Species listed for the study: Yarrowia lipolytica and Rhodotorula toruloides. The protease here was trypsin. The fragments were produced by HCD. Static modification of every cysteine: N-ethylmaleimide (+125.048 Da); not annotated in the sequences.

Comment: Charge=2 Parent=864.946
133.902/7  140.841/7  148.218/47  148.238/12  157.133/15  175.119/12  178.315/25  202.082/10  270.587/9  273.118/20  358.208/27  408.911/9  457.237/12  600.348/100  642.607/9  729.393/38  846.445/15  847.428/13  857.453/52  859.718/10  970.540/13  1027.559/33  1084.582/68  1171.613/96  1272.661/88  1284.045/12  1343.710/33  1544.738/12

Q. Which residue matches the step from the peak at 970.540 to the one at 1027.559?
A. The gap comes to 57.019. The residue that fits is glycine (G), residue mass 57.021.

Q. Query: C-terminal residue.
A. Arginine, written R.

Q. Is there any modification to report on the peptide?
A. Nope.

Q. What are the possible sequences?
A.
1. AISNATSGGLQEPSQIR (very strong)

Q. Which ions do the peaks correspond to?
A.
157.133,a2
175.119,y1
202.082,int. SN
457.237,b5
600.348,y5
729.393,y6
857.453,y7
970.540,y8
1027.559,y9
1084.582,y10
1171.613,y11
1272.661,y12
1343.710,y13

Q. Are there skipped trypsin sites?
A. Missed sites: 0.

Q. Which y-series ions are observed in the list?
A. y1, y5, y6, y7, y8, y9, y10, y11, y12 and y13.

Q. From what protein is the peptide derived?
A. Importin subunit alpha (Rt10032_c24g6734, A0A511KQR6, Rhodotorula toruloides), residues 407 to 423 (other genes whose proteins hold it: 2).

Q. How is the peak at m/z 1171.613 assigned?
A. m/z 1171.613 corresponds to y11, i.e. the last 11 residues (SGGLQEPSQIR), charge 1+.